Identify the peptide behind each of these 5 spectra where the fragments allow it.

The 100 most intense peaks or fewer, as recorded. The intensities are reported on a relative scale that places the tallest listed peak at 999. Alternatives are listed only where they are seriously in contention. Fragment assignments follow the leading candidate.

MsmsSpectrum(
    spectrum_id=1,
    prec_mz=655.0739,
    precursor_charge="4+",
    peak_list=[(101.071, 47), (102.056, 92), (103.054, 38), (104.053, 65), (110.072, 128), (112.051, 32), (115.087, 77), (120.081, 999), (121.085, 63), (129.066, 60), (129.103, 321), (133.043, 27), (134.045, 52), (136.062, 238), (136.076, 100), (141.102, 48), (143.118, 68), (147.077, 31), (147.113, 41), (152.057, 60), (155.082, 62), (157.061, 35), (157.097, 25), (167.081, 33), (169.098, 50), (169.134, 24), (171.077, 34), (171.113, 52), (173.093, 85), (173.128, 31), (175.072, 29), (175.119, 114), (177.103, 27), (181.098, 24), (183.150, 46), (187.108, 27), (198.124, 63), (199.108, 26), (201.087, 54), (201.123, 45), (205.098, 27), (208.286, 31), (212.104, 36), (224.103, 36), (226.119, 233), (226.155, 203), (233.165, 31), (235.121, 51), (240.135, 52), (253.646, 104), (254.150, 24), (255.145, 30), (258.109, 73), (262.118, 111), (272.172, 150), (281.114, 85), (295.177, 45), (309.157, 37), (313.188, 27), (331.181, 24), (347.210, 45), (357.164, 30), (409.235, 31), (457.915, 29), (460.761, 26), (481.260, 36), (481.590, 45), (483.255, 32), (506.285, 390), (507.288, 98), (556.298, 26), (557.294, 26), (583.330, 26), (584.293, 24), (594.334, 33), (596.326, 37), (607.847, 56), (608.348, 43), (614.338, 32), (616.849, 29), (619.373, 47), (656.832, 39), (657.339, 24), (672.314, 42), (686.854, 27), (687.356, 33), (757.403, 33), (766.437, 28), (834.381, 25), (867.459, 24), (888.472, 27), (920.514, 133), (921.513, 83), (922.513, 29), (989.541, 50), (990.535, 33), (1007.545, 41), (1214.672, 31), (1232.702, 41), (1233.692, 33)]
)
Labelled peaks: imm(F) = 120.081 | y4 = 506.285 | internal PQ = 226.119 | internal PK = 226.155 | y2 = 272.172 | y8 = 920.514 | imm(H) = 110.072 | y1 = 175.119 | y4(2+) = 253.646 | y4+i = 507.288 | y8+i = 921.513 | b3-98 = 258.109 | internal GI-28 = 143.118 | imm(M) = 104.053 | imm(F)+i = 121.085 | internal PQ-28 = 198.124 | internal PG = 155.082 | y11-18(2+) = 607.847 | internal GI = 171.113 | internal PH = 235.121 | y9-18 = 989.541 | y5 = 619.373 | imm(Q) = 101.071 | internal IS = 201.123 | internal PKS-18 = 295.177 | y11-18(2+)+i = 608.348 | y9 = 1007.545 | y11 = 1232.702 | b2-18 = 157.061 | internal IS-28 = 173.128 | y3 = 409.235 | y11-18 = 1214.672 | a2 = 147.077 | y2-17 = 255.145 | y8+2i = 922.513 | b2 = 175.072 | y11(2+) = 616.849 | y6 = 766.437 | internal GF = 205.098 | internal PKS = 313.188 | internal GF-28 = 177.103 | y8(2+) = 460.761 | y4(2+)+i = 254.150
Candidates, best first:
#1 SST(ph)PQMGGISGTSIPKSPGFLPHPR picked at isotope +1 (prob. 0.40)
#2 SSTPQMGGISGTSIPKS(ph)PGFLPHPR picked at isotope +1 (prob. 0.25)
#3 SSTPQMGGIS(ph)GTSIPKSPGFLPHPR picked at isotope +1 (prob. 0.10)
#4 SSTPQMGGISGTS(ph)IPKSPGFLPHPR picked at isotope +1 (prob. 0.10)

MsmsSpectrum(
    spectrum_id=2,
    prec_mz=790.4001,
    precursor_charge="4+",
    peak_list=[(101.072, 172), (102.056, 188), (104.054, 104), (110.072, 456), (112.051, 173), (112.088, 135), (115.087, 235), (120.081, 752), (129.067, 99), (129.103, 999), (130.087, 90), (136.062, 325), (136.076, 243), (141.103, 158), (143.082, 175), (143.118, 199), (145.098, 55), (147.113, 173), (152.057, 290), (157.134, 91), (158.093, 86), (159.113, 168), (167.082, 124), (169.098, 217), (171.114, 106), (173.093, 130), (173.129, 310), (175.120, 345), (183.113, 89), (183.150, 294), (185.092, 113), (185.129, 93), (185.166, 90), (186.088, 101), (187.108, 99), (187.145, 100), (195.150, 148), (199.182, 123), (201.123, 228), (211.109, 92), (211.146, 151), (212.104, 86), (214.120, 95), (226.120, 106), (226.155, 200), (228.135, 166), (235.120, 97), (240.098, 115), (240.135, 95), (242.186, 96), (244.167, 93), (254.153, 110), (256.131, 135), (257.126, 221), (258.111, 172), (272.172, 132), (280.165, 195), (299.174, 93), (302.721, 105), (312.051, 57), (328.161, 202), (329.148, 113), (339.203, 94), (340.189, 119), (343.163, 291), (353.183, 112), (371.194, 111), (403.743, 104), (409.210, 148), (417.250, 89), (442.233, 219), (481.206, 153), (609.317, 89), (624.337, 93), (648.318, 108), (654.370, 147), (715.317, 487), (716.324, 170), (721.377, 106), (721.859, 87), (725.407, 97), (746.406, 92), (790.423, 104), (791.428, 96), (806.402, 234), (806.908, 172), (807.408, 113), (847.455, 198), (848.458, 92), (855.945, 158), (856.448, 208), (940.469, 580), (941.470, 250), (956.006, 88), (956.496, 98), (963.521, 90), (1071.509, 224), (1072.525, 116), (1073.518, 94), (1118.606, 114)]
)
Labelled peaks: y1-18 = 129.103 | y8 = 940.469 | y6 = 715.317 | imm(H) = 110.072 | b3 = 343.163 | y8+i = 941.470 | y14(2+) = 806.402 | y9 = 1071.509 | b4 = 442.233 | y15(2+)+i = 856.448 | imm(E) = 102.056 | y1 = 147.113 | y14(2+)+i = 806.908 | imm(Q) = 101.072 | y6+i = 716.324 | b2 = 228.135 | y15(2+) = 855.945 | y4 = 481.206 | internal PLE = 340.189 | internal NDV = 329.148 | y14(2+)+2i = 807.408 | internal IEQ-18 = 353.183 | internal IEQ = 371.194 | y11-17(2+) = 648.318 | b7-98 = 721.377 | imm(M) = 104.054 | b6-98 = 624.337 | b2-17 = 211.109 | y1-17 = 130.087 | b9-98 = 963.521 | y17(2+) = 956.006
Candidates, best first:
#1 INDVIS(ph)PLESVSIVGIEQLMPKPHSC(cam)SK picked at isotope +1 (prob. 0.90)
#2 INDVISPLES(ph)VSIVGIEQLMPKPHSC(cam)SK picked at isotope +1 (prob. 0.05)

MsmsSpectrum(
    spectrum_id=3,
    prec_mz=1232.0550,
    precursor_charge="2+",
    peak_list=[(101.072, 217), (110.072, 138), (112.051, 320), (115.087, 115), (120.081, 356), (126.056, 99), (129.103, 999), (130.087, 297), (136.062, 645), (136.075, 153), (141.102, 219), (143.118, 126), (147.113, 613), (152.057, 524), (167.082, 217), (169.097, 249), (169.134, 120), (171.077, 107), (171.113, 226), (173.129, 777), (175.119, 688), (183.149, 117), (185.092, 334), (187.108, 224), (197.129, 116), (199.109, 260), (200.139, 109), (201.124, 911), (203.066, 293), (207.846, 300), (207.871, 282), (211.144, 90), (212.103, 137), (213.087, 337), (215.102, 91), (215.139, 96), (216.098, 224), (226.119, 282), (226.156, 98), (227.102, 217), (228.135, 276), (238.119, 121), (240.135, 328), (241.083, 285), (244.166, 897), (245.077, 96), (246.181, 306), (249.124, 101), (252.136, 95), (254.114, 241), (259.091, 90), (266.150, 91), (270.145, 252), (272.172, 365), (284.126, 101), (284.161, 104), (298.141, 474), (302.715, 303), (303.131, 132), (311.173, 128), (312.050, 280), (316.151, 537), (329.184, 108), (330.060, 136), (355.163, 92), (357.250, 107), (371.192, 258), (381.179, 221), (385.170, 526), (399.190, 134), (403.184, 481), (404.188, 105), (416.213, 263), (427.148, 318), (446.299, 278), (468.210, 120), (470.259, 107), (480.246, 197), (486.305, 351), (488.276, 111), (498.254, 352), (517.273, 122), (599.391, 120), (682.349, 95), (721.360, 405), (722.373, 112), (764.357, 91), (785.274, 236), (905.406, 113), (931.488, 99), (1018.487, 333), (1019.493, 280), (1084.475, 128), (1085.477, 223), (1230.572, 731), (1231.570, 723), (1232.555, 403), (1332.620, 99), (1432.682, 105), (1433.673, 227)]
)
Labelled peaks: y1-18 = 129.103 | b2 = 201.124 | a2 = 173.129 | y1 = 147.113 | b3 = 316.151 | b4-18 = 385.170 | b4 = 403.184 | b3-18 = 298.141 | y6 = 721.360 | b5-18 = 498.254 | y9-98 = 1018.487 | y2 = 246.181 | y1-17 = 130.087 | y9-98+i = 1019.493 | y4 = 446.299 | internal LSTN = 416.213 | y13-98+i = 1433.673 | internal STN = 303.131 | internal TNI-18 = 311.173 | y8-98 = 905.406 | internal TNI = 329.184 | y13-98 = 1432.682 | b4+i = 404.188
Candidates, best first:
#1 TVDSLSTNITTPDLS(ph)DC(cam)DSLVK picked at isotope +2 (prob. 0.80)
#2 TVDSLSTNITT(ph)PDLSDC(cam)DSLVK picked at isotope +2 (prob. 0.10)
#3 TVDSLSTN(deam)ITTPDLS(ph)DC(cam)DSLVK picked at isotope +1 (prob. 0.05)

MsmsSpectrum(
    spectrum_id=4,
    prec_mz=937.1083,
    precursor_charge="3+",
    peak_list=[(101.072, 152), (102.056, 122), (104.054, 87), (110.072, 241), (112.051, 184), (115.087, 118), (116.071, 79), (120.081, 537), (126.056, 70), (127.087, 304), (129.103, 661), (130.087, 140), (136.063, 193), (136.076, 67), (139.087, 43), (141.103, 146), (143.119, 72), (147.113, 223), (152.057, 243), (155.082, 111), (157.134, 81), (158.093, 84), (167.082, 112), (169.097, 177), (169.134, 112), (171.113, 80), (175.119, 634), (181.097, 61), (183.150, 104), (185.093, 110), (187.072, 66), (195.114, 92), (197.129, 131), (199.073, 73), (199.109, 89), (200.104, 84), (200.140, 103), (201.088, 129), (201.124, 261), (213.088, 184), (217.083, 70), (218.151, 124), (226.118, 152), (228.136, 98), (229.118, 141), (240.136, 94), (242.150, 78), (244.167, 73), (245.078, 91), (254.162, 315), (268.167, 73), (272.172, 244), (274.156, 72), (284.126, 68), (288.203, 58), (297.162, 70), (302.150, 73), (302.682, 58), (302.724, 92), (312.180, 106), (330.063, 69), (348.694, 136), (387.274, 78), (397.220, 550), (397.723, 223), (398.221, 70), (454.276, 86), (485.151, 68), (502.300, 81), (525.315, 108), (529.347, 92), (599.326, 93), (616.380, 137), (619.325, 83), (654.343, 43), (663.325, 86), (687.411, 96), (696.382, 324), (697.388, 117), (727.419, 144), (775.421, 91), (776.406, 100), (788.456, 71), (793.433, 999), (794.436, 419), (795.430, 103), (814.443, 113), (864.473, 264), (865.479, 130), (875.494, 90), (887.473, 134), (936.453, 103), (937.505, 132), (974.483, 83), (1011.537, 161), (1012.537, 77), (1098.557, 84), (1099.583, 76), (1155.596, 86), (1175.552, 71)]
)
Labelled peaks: y7 = 793.433 | y1 = 175.119 | y7(2+) = 397.220 | imm(F) = 120.081 | y7+i = 794.436 | y6 = 696.382 | b2 = 254.162 | y8 = 864.473 | imm(H) = 110.072 | y7(2+)+i = 397.723 | y9 = 1011.537 | imm(Q) = 101.072 | b7 = 727.419 | y6(2+) = 348.694 | y8+i = 865.479 | y6+i = 697.388 | b8 = 814.443 | b5 = 525.315 | y2 = 312.180 | y7-17 = 776.406 | y5 = 599.326 | y7-18 = 775.421 | b4 = 454.276 | y11 = 1155.596 | y1-17 = 158.093 | internal PPSSIH = 619.325 | y9+i = 1012.537 | y7(2+)+2i = 398.221
Candidates, best first:
#1 RPSIATTSS(ph)SQNLDNGSFAPPSSIHR picked at isotope +2 (prob. 0.40)
#2 RPSIATTSSS(ph)QNLDNGSFAPPSSIHR picked at isotope +2 (prob. 0.35)
#3 RPSIATTSSS(ph)QNLDN(deam)GSFAPPSSIHR picked at isotope +1 (prob. 0.10)

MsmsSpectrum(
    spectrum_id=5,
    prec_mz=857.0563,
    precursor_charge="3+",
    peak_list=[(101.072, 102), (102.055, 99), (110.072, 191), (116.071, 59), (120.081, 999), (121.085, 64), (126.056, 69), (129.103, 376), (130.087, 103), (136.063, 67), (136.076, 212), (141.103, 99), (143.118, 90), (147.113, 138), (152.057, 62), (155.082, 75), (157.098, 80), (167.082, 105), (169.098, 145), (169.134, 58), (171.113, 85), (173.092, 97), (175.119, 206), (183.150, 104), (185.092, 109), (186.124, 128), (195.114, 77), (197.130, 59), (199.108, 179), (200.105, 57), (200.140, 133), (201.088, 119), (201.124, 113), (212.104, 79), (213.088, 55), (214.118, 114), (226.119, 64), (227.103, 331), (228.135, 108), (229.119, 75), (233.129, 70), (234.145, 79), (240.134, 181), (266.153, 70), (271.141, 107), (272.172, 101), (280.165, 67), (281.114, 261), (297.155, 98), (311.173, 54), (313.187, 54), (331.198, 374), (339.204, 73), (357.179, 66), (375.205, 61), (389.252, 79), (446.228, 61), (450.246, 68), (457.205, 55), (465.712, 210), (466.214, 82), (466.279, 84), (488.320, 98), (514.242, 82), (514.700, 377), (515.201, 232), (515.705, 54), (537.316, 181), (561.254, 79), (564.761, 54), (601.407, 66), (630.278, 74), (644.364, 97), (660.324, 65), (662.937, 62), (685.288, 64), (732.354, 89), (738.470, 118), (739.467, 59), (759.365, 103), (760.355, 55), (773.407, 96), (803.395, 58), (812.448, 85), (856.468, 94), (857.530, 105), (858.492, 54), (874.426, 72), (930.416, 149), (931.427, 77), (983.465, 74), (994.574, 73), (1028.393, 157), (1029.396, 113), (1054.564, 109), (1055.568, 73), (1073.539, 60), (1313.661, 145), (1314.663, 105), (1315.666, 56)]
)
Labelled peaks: y1 = 175.119 | imm(H) = 110.072 | y3-18(2+) = 186.124 | b2 = 201.088 | y6 = 738.470 | imm(Q) = 101.072 | a1 = 102.055 | y4 = 488.320 | a2 = 173.092 | y3 = 389.252 | y8 = 994.574 | y5 = 601.407 | y6+i = 739.467
Candidates, best first:
#1 EAT(ph)REET(ph)EEPLQQQHIVTLR picked at isotope +2 (prob. 0.55)

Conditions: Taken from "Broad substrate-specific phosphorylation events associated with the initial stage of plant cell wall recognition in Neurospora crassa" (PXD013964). This sample is of Neurospora crassa origin. The peptides come from proteins digested with trypsin. Acquired on Q Exactive.